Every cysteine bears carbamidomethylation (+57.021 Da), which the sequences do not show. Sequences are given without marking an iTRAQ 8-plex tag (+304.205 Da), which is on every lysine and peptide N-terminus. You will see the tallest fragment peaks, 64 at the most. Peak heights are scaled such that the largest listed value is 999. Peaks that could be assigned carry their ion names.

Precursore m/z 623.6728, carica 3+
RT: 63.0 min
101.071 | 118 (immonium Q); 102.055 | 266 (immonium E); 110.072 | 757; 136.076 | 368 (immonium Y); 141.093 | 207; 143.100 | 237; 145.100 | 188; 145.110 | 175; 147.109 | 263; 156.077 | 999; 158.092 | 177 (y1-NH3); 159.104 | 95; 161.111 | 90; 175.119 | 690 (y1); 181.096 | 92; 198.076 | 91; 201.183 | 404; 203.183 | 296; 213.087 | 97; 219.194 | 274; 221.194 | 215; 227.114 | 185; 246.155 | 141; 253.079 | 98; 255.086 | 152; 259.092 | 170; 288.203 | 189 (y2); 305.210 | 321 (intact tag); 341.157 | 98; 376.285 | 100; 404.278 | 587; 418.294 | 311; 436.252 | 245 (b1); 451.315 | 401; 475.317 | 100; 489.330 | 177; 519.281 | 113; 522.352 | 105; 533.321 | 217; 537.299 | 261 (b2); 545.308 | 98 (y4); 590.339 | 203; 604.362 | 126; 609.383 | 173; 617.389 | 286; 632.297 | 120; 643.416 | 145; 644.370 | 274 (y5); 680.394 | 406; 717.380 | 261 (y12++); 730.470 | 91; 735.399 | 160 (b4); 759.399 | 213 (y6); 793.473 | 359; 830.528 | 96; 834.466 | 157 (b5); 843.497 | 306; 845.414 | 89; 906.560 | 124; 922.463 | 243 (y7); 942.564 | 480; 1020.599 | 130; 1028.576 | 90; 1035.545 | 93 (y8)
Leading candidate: MTPTVLYDVQELR, 99%
Mods: only the fixed ones
Calculated mass: 1868.0020 Da
Precursor mass error: -2.9 ppm
Matched intensity: 28%
Backbone bonds with an ion: 10 of 12
Protein match: Annexin A4 (ANXA4, P09525)
Position in protein: 84-96
Species: Homo sapiens
Observed mass: 1867.997 Da

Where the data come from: The sample was taken from Homo sapiens. Conditions of this sample: material: uterosacral ligament connective tissue. Cleavage enzyme: trypsin. The spectra were recorded on Q Exactive.